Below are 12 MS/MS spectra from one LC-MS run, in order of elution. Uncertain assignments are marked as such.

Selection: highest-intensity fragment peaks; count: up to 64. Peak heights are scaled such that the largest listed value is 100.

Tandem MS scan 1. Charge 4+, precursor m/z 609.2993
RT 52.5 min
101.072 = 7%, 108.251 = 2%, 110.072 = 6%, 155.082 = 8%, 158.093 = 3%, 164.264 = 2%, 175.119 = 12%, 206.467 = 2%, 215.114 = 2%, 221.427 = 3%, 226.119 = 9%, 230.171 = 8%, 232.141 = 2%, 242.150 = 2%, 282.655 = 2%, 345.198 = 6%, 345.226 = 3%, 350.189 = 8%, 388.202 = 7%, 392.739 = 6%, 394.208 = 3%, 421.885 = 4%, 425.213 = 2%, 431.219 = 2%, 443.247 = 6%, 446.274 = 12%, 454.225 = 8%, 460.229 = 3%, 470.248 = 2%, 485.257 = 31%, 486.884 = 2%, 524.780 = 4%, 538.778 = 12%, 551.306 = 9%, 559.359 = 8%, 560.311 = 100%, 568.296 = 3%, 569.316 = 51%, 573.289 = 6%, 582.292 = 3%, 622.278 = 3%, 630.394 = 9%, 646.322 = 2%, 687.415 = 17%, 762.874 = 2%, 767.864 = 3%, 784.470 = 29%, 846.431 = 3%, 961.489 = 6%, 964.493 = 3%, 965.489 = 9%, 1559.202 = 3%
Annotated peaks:
175.119 y1
232.141 y2
345.226 y3
446.274 y4
559.359 y5
630.394 y6
687.415 y7
784.470 y8
392.739 y8^2+
345.198 b1
158.093 y1-NH3
215.114 y2-NH3
762.874 y16-NH3^2+
485.257 b3-H3PO4
470.248 b8-H3PO4^2+
538.778 b9-H3PO4^2+
582.292 b10-H3PO4^2+
622.278 b10-H2O^2+
646.322 b11-H3PO4^2+
226.119 int. PGA
242.150 int. GAL
101.072 Q immonium
110.072 H immonium
230.171 tag ion
Best match: [+229.1629]-DAS[+79.9663]PGRGSHSQSSSPGALTLGR, 0.95
Mass error: +3.3 ppm
Bonds covered: 9 of 21
Residues whose order the peaks leave open: A2-S14

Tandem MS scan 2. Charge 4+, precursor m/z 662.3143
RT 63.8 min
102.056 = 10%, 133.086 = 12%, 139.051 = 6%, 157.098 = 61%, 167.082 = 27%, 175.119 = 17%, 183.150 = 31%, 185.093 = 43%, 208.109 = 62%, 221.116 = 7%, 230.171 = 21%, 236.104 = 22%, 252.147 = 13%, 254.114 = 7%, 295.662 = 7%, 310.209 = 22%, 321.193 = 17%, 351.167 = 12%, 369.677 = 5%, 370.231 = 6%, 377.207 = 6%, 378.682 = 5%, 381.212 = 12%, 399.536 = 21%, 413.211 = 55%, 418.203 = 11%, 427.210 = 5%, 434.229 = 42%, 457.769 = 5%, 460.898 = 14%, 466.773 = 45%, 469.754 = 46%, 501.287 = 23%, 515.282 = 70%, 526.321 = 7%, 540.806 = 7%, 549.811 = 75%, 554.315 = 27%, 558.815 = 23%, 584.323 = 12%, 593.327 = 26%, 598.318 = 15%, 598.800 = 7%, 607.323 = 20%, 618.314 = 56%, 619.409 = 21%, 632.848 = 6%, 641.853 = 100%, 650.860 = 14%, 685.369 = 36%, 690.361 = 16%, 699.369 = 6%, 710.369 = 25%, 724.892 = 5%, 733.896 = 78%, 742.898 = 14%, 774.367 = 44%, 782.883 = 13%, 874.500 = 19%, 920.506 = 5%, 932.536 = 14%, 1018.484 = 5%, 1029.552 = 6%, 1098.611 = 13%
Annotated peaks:
175.119 y1
619.409 y3
310.209 y3^2+
932.536 y6
466.773 y6^2+
598.800 y8^2+
399.536 y8^3+
460.898 y10^3+
782.883 y12^2+
377.207 b1
434.229 b2
618.314 b4
457.769 y6-H2O^2+
501.287 y7-H3PO4^2+
1098.611 y8-H3PO4
549.811 y8-H3PO4^2+
593.327 y9-H3PO4^2+
641.853 y10-H3PO4^2+
685.369 y11-H3PO4^2+
733.896 y12-H3PO4^2+
370.231 b2-CH4SO
554.315 b4-CH4SO
774.367 b6-H3PO4
1018.484 b8-CH4SO
157.098 int. PS-CO
167.082 int. PS-H2O
185.093 int. PS
230.171 tag ion
Best match: [+229.1629]-M[+15.9949]GPSSS[+79.9663]PIPSPSPS[+79.9663]PTDSK[+229.1629]R, 0.75; or [+229.1629]-M[+15.9949]GPSSS[+79.9663]PIPSPS[+79.9663]PSPTDSK[+229.1629]R, 0.15; or [+229.1629]-M[+15.9949]GPSS[+79.9663]SPIPSPSPS[+79.9663]PTDSK[+229.1629]R, 0.05
Too few site-determining ions to place the modification firmly.

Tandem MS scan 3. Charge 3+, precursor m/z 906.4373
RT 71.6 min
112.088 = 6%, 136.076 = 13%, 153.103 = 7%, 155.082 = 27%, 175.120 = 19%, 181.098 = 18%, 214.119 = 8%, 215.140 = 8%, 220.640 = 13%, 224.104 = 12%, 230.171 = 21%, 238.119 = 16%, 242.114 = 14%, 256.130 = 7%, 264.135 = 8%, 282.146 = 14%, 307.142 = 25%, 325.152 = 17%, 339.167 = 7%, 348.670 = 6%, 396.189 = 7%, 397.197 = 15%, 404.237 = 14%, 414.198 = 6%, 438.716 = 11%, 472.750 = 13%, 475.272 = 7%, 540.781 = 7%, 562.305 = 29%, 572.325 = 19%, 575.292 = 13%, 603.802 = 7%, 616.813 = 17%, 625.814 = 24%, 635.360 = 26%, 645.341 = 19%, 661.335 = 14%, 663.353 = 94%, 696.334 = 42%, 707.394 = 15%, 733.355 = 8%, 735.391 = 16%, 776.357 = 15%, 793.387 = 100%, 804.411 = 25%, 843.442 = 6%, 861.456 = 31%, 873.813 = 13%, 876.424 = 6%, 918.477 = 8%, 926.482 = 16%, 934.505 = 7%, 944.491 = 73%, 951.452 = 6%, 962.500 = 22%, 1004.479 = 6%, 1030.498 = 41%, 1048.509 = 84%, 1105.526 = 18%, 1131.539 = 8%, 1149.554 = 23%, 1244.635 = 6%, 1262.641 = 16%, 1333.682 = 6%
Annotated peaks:
175.120 y1
696.334 y6
348.670 y6^2+
793.387 y7
397.197 y7^2+
951.452 y9
1048.509 y10
1149.554 y11
1262.641 y12
1333.682 y13
475.272 b3
562.305 b4
663.353 b5
861.456 b7
776.357 y7-NH3
876.424 y8-H2O
438.716 y8-H2O^2+
1030.498 y10-H2O
1131.539 y11-H2O
1244.635 y12-H2O
645.341 b5-H2O
843.442 b7-H2O
944.491 b8-H3PO4
635.360 a5
155.082 int. PG
215.140 int. IT
224.104 int. PGS-H2O
238.119 int. TPG-H2O
242.114 int. PGS
256.130 int. TPG
264.135 int. PPS-H2O
282.146 int. PPS
414.198 int. PGSTA
112.088 R-NH3 immonium
136.076 Y immonium
230.171 tag ion
Best match: [+229.1629]-SGTSTPTT[+79.9663]PGSTAITPGTPPSYSSR, 0.40; or [+229.1629]-SGTSTPTTPGS[+79.9663]TAITPGTPPSYSSR, 0.40; or [+229.1629]-SGTSTPTTPGST[+79.9663]AITPGTPPSYSSR, 0.20
Too few site-determining ions to place the modification firmly.

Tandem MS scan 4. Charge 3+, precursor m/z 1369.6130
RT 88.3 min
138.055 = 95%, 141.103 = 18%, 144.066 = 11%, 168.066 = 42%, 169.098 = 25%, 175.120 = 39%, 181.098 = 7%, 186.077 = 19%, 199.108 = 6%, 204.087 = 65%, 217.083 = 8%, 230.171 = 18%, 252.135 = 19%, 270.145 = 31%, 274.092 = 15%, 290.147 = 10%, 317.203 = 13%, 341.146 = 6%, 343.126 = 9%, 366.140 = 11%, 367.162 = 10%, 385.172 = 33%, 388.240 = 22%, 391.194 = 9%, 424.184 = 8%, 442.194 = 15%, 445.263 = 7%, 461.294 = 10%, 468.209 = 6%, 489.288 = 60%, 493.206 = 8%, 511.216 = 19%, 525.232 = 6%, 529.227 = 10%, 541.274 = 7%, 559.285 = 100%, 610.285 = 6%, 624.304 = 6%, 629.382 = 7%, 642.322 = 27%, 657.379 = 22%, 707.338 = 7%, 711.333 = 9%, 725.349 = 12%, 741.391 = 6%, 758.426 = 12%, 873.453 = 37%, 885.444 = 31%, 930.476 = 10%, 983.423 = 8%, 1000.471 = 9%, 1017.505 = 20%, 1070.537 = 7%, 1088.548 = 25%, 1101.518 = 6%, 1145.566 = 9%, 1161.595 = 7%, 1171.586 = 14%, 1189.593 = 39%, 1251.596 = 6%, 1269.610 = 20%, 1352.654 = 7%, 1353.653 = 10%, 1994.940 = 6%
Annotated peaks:
175.120 y1
290.147 y2
391.194 y3
559.285 y5
983.423 y9
317.203 b1
388.240 b2
489.288 b3
657.379 b5
758.426 b6
873.453 b7
930.476 b8
1017.505 b9
1088.548 b10
1189.593 b11
541.274 y5-H2O
642.322 y6-H3PO4
741.391 y7-H3PO4
885.444 y9-H3PO4
1000.471 y10-H3PO4
1101.518 y11-H3PO4
1269.610 y13-H3PO4
1070.537 b10-H2O
1171.586 b11-H2O
461.294 a3
629.382 a5
1161.595 a11
141.103 int. PA-CO
169.098 int. PA
181.098 int. TP-H2O
199.108 int. TP
217.083 int. TD
252.135 int. ATP-H2O
270.145 int. ATP
385.172 int. PATD
442.194 int. PATDG
529.227 int. PATDGS
230.171 tag ion
Best match: [+229.1629]-SATPATDGSATPATDGSVTPATDGSIT[+79.9663]PATDGSVT[+79.9663]PATDR, 0.35; or [+229.1629]-SATPATDGSATPATDGSVT[+79.9663]PATDGSITPATDGSVT[+79.9663]PATDR, 0.25; or [+229.1629]-SATPATDGSATPATDGS[+79.9663]VTPATDGSITPATDGSVT[+79.9663]PATDR, 0.10; or [+229.1629]-SATPATDGSATPATDGSVTPATDGS[+79.9663]ITPATDGSVT[+79.9663]PATDR, 0.10; or something else, 0.20
Too few site-determining ions to place the modification firmly.

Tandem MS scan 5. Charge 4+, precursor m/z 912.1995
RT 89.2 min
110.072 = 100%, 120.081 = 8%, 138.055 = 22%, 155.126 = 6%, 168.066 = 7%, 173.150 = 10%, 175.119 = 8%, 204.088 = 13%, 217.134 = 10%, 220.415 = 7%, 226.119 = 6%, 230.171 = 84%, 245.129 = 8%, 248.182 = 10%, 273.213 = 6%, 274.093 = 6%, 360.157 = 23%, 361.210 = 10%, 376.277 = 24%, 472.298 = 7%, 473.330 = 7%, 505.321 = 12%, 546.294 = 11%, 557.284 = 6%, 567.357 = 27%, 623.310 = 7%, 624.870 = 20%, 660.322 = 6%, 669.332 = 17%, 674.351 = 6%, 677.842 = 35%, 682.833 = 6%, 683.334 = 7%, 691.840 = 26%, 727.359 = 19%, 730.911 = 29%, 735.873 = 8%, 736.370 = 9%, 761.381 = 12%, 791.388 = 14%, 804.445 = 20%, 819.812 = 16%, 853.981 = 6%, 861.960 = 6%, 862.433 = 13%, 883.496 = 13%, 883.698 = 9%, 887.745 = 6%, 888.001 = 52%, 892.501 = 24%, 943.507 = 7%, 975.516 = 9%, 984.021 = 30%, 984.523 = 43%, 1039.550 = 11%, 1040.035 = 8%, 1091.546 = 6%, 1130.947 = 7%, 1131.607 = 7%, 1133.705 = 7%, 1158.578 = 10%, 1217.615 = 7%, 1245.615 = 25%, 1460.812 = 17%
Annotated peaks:
376.277 y1
1133.705 y6
567.357 y6^2+
624.870 y7^2+
1460.812 y9
730.911 y9^2+
804.445 y10^2+
861.960 y11^2+
984.021 y13^2+
361.210 b1
546.294 b3
674.351 b5
761.381 b6
862.433 b7
975.516 b8
1158.578 b10-H3PO4
1245.615 b11-H3PO4
691.840 b12-H3PO4^2+
727.359 b13-H3PO4^2+
791.388 b14-H3PO4^2+
217.134 int. PF-CO
226.119 int. QP
245.129 int. PF
360.157 int. PFD
110.072 H immonium
120.081 F immonium
230.171 tag ion
984.523 y13^2+ isotope
Best match: [+229.1629]-MGQAGSTIS[+79.9663]NSHAQPFDFPDDSQNAK[+229.1629]K[+229.1629], 0.70; or [+229.1629]-MGQAGSTISNS[+79.9663]HAQPFDFPDDSQNAK[+229.1629]K[+229.1629], 0.30
Too few site-determining ions to place the modification firmly.

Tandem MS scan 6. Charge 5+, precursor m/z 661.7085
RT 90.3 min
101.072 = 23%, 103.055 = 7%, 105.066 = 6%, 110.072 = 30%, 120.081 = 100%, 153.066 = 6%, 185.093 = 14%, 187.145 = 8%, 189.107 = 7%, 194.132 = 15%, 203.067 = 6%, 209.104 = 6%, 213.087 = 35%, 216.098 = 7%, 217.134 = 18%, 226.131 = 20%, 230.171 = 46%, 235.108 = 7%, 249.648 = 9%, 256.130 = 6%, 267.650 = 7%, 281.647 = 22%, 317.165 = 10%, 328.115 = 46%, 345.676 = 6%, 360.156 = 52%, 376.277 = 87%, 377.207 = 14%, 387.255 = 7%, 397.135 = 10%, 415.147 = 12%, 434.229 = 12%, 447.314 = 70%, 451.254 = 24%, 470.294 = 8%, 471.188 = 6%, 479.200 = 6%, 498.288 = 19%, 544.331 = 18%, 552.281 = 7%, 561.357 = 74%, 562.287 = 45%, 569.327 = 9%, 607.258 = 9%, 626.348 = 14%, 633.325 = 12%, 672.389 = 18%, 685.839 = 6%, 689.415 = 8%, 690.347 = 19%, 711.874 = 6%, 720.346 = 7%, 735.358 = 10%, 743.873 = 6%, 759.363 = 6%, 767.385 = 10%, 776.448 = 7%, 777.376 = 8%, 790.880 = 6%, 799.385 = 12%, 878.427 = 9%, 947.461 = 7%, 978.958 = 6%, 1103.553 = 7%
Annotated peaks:
376.277 y1
447.314 y2
561.357 y3
689.415 y4
776.448 y5
1103.553 y8
552.281 y8^2+
377.207 b1
434.229 b2
562.287 b3
633.325 b4
690.347 b5
777.376 b6
878.427 b7
544.331 y3-NH3
672.389 y4-NH3
498.288 b3-CH4SO
569.327 b4-CH4SO
626.348 b5-CH4SO
759.363 b6-H2O
735.358 b13-H3PO4^2+
799.385 b14-H3PO4^2+
978.958 b17-H3PO4^2+
185.093 int. PD-CO
203.067 int. DS
209.104 int. HA
213.087 int. PD
216.098 int. SQ
328.115 int. PDD
360.156 int. PFD
415.147 int. PDDS
101.072 Q immonium
110.072 H immonium
120.081 F immonium
230.171 tag ion
Best match: [+229.1629]-M[+15.9949]GQAGSTIS[+79.9663]NSHAQPFDFPDDSQNAK[+229.1629], 0.50; or [+229.1629]-M[+15.9949]GQAGSTISNS[+79.9663]HAQPFDFPDDSQNAK[+229.1629], 0.40
Too few site-determining ions to place the modification firmly.

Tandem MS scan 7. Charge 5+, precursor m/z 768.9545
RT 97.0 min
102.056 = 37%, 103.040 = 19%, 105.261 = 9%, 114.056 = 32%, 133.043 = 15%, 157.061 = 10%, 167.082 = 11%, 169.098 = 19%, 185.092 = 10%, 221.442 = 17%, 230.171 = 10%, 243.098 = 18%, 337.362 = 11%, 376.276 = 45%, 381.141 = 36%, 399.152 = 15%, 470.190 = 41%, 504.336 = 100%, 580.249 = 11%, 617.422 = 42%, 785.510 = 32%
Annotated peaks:
376.276 y1
504.336 y3
617.422 y4
785.510 y6
114.056 b1
243.098 b2
399.152 b4-H2O
470.190 b5-H2O
167.082 int. PS-H2O
169.098 int. PA
185.092 int. PS
102.056 E immonium
133.043 C(cam) immonium
230.171 tag ion
Best match: [+42.0106]-AESSAATQS[+79.9663]PSVSSSSSGAEPSALGGGGGSPGAC[+57.0215]PALGAK[+229.1629], 0.15; or [+42.0106]-AESS[+79.9663]AATQSPSVSSSSSGAEPSALGGGGGSPGAC[+57.0215]PALGAK[+229.1629], 0.15; or [+42.0106]-AES[+79.9663]SAATQSPSVSSSSSGAEPSALGGGGGSPGAC[+57.0215]PALGAK[+229.1629], 0.10; or [+42.0106]-AESSAATQSPSVSSSSSGAEPSALGGGGGS[+79.9663]PGAC[+57.0215]PALGAK[+229.1629], 0.05; or something else, 0.55
Too few site-determining ions to place the modification firmly.

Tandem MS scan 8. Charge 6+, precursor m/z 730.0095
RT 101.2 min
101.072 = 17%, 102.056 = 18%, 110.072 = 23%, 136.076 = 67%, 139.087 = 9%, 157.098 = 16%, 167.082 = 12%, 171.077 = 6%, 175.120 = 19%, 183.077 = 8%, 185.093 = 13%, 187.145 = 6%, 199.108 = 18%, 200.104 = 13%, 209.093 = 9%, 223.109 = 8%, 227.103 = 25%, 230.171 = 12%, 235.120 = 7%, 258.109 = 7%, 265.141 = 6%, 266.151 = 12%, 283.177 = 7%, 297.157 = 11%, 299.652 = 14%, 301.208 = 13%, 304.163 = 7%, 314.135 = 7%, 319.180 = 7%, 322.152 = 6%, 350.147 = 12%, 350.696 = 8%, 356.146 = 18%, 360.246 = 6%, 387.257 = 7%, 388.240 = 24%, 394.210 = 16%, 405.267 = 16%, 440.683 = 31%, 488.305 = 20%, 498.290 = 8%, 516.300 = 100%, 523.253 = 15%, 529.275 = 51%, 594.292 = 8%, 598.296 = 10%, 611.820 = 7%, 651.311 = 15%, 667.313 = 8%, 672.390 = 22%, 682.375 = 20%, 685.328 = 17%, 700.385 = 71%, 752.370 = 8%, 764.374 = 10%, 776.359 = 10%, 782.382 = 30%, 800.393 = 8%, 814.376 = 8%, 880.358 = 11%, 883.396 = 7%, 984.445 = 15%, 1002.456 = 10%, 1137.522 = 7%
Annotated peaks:
175.120 y1
304.163 y2
529.275 y4
265.141 y4^2+
880.358 y7
440.683 y7^2+
301.208 b1
388.240 b2
516.300 b3
700.385 b5
598.296 y5-H3PO4
299.652 y5-H3PO4^2+
685.328 y6-H3PO4
782.382 y7-H3PO4
1137.522 y10-H3PO4
498.290 b3-H2O
682.375 b5-H2O
360.246 a2
488.305 a3
672.390 a5
157.098 int. PS-CO
167.082 int. PS-H2O
185.093 int. PS
199.108 int. TP
200.104 int. AQ
209.093 int. PE-H2O
227.103 int. PE
235.120 int. HP
258.109 int. QE
266.151 int. PPA
297.157 int. PAQ
314.135 int. TPD
322.152 int. HPS
350.147 int. PDH
356.146 int. PEE
394.210 int. PPAQ
523.253 int. PPAQE
594.292 int. PPAQEA
101.072 Q immonium
102.056 E immonium
110.072 H immonium
136.076 Y immonium
230.171 tag ion
Best match: [+229.1629]-ASQPSPPAQEAGYSTLAQSYTPDHPSELPEEPSS[+79.9663]PQER, 0.90
Mass error: +7.5 ppm
Bonds covered: 8 of 37
Residues whose order the peaks leave open: P4-S5, P6-E31, P32-S34, P35-Q36

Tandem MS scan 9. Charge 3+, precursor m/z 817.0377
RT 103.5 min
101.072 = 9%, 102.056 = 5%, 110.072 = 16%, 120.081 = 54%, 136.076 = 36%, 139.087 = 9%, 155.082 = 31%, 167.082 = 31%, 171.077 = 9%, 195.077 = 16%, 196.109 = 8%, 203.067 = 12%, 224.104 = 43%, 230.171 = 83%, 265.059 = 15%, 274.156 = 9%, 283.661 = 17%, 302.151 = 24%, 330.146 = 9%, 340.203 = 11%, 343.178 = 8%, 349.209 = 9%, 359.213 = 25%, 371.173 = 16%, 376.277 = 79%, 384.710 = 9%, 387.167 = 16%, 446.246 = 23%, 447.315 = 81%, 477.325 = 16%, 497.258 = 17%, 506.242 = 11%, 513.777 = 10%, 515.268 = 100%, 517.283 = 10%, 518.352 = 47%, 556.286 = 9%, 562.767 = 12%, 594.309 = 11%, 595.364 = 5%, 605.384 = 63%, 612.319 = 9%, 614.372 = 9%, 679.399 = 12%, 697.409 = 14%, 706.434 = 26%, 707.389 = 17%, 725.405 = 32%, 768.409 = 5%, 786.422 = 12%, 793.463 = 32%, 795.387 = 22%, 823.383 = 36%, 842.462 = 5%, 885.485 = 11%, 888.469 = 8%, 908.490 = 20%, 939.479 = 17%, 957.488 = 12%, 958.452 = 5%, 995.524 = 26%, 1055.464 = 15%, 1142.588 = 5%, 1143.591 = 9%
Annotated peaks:
376.277 y1
447.315 y2
518.352 y3
605.384 y4
706.434 y5
793.463 y6
908.490 y7
995.524 y8
1142.588 y9
359.213 b1
446.246 b2
823.383 b5
515.268 b3-H3PO4
612.319 b4-H3PO4
725.405 b5-H3PO4
888.469 b6-H3PO4
1055.464 b7-H3PO4
795.387 a5
155.082 int. PG
203.067 int. SD
265.059 int. S[+79.9663]P
302.151 int. PGF
102.056 E immonium
120.081 F immonium
136.076 Y immonium
230.171 tag ion
Best match: [+229.1629]-ESS[+79.9663]PLYS[+79.9663]PGFSDSTSAAK[+229.1629], 0.98
Mass error: +0.3 ppm
Bonds covered: 12 of 17
Residues whose order the peaks leave open: S3-L5, Y6-G9

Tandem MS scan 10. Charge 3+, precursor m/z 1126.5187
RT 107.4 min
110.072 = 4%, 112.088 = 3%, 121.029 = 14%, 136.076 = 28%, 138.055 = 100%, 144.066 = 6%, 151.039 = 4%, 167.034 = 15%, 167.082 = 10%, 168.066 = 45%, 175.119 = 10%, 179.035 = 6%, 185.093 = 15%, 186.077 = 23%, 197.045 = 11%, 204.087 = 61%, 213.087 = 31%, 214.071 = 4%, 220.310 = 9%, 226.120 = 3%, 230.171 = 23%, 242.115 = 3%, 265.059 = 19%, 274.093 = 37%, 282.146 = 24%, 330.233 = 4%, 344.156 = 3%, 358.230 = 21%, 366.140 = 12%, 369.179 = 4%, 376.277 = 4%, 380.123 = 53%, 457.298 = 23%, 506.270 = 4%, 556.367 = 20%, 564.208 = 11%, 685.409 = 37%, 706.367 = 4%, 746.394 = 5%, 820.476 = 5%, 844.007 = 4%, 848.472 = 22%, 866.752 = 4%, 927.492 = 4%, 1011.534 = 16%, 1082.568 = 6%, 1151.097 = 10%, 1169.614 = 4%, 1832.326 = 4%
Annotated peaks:
380.123 y3
564.208 y5
358.230 b1
457.298 b2
556.367 b3
685.409 b4
848.472 b5
1011.534 b6
1082.568 b7
1169.614 b8
185.093 y2-H3PO4
265.059 y2-H2O
282.146 y3-H3PO4
369.179 y4-H3PO4
330.233 a1
820.476 a5
226.120 int. PGA
344.156 int. ASQG
112.088 R-NH3 immonium
136.076 Y immonium
230.171 tag ion
Best match: [+229.1629]-QVVEYYASQGIS[+79.9663]PGAPRPSTPAM[+15.9949]TPSPS[+79.9663]P, 0.35; or [+229.1629]-QVVEYYASQGISPGAPRPST[+79.9663]PAM[+15.9949]TPSPS[+79.9663]P, 0.20; or [+229.1629]-QVVEYYASQGISPGAPRPSTPAM[+15.9949]T[+79.9663]PSPS[+79.9663]P, 0.10; or [+229.1629]-QVVEYYASQGISPGAPRPS[+79.9663]TPAM[+15.9949]TPSPS[+79.9663]P, 0.05; or something else, 0.30
Too few site-determining ions to place the modification firmly.

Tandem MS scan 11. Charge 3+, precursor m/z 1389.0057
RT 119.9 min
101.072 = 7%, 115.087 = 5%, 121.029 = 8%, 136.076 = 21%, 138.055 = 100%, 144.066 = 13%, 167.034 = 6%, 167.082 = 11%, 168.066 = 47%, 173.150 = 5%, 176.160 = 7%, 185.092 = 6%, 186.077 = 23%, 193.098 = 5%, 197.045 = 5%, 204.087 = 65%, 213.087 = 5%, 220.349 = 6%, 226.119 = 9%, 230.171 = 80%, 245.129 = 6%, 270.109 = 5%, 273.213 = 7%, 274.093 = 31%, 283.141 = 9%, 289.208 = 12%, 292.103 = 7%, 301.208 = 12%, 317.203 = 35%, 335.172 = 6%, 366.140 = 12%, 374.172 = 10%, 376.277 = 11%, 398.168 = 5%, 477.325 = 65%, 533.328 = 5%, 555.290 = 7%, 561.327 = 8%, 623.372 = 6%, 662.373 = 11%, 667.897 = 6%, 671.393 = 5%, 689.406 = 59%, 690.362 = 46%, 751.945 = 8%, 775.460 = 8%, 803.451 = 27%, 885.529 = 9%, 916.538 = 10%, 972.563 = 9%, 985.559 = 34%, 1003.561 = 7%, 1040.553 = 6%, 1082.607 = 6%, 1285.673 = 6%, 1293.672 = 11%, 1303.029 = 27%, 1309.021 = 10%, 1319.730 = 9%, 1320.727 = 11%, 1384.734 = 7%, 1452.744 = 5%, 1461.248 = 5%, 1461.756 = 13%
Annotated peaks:
376.277 y1
477.325 y2
689.406 y4
885.529 y6
972.563 y7
317.203 b1
561.327 b3
690.362 b4
803.451 b5
916.538 b6
671.393 y4-H2O
985.559 b7-H3PO4
1082.607 b8-H3PO4
289.208 a1
533.328 a3
662.373 a4
775.460 a5
226.119 int. APG
283.141 int. PGQ
374.172 int. PFE
101.072 Q immonium
230.171 tag ion
Best match: [+229.1629]-SPFEIIS[+79.9663]PPAS[+79.9663]PPEM[+15.9949]TGQRVPSAPGQESPVPDTK[+229.1629], 0.45; or [+229.1629]-SPFEIIS[+79.9663]PPASPPEM[+15.9949]TGQRVPS[+79.9663]APGQESPVPDTK[+229.1629], 0.10; or [+229.1629]-SPFEIISPPAS[+79.9663]PPEM[+15.9949]TGQRVPS[+79.9663]APGQESPVPDTK[+229.1629], 0.10; or [+229.1629]-SPFEIIS[+79.9663]PPASPPEM[+15.9949]T[+79.9663]GQRVPSAPGQESPVPDTK[+229.1629], 0.05; or something else, 0.30
Too few site-determining ions to place the modification firmly.

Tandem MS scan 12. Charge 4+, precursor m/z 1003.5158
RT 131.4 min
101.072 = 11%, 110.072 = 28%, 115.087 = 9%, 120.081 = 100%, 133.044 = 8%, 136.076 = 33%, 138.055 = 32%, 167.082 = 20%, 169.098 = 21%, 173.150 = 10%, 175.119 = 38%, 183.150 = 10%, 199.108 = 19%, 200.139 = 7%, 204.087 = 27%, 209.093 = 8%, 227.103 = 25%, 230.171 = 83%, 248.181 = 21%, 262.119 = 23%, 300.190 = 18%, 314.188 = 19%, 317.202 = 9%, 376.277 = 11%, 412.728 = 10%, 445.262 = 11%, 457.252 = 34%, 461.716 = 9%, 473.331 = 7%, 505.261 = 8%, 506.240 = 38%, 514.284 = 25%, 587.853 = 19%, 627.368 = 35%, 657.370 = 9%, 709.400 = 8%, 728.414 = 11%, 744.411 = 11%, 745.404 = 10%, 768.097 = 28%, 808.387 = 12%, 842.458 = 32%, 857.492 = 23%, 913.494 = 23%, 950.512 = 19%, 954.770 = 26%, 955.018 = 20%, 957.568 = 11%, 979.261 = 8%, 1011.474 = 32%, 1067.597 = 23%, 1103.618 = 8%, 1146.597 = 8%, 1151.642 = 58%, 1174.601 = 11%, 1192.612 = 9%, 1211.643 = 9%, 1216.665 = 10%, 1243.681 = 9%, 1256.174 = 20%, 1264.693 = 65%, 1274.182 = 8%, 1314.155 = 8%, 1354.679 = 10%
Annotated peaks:
175.119 y1
587.853 y8^2+
709.400 y10^2+
317.202 b1
445.262 b2
1011.474 b7
1067.597 y17-H3PO4^2+
1151.642 y19-H3PO4^2+
1264.693 y21-H3PO4^2+
514.284 b3-H3PO4
627.368 b4-H3PO4
728.414 b5-H3PO4
808.387 b5-H2O
842.458 b6-H3PO4
913.494 b7-H3PO4
1174.601 b9-H3PO4
101.072 Q immonium
120.081 F immonium
230.171 tag ion
Best match: [+229.1629]-SQS[+79.9663]LTNAFNLPEPAPPRPSLS[+79.9663]QDEVK[+229.1629]AETIR, 0.60; or [+229.1629]-SQS[+79.9663]LTNAFNLPEPAPPRPS[+79.9663]LSQDEVK[+229.1629]AETIR, 0.30; or something else, 0.10
Too few site-determining ions to place the modification firmly.

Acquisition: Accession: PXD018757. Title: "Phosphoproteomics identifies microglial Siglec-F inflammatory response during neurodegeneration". The sample was sourced from Mus musculus. Phosphoproteomics of mouse models of neurodegeneration (CK-p25, 5XFAD, Tau P301S) in hippocampus and cortex, compared with wild-type or control mice. TMT-multiplexed peptides were enriched for phosphotyrosine, MAPK/CDK substrate motifs or global phosphopeptides. Conditions of this sample: method: TMT labelled, phosphopeptide enrichment, LC-MS/MS. Enzyme: trypsin. The technique used to fragment the peptides was HCD.